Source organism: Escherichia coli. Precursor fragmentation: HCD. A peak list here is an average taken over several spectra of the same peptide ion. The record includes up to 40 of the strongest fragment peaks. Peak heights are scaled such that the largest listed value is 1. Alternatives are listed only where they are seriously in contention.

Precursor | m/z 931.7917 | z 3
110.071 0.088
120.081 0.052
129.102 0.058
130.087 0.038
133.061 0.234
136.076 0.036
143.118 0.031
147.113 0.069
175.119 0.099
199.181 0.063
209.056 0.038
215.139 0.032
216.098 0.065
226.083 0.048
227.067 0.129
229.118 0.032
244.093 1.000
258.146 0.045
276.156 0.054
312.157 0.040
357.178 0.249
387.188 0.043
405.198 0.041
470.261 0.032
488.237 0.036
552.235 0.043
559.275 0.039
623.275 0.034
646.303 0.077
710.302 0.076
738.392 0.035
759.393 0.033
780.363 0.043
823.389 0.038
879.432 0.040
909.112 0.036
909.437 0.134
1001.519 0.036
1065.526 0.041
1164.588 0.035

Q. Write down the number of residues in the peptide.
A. 25 residues long.

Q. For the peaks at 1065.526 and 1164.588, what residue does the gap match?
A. The match is valine (V): gap 99.062, residue mass 99.068.

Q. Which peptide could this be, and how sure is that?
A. DQIIEAVAAMS(+56.03)VMDVVELISAM(+15.99)EEK (near certain)

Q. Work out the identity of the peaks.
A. 244.093 is b2 | 357.178 is b3 | 227.067 is b2-NH3 | 646.303 is y6-CH4SO | 710.302 is y6 | 147.113 is y1 | 216.098 is a2 | 129.102 is y1-H2O | 276.156 is y2 | 226.083 is b2-H2O | 258.146 is y2-H2O | 552.235 is y4 | 387.188 is y3-H2O | 405.198 is y3 | 1065.526 is y9 | 559.275 is y5-CH4SO | 130.087 is y1-NH3 | 823.389 is y7 | 488.237 is y4-CH4SO | 1001.519 is y9-CH4SO | 1164.588 is y10 | 623.275 is y5 | 759.393 is y7-CH4SO | 470.261 is b4 | 229.118 is int VE

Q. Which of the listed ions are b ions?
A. b2, b3 and b4.

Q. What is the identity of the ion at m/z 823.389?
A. The ion observed at m/z 823.389 is y7. It represents the last 7 residues (ISAMEEK), charge 1+.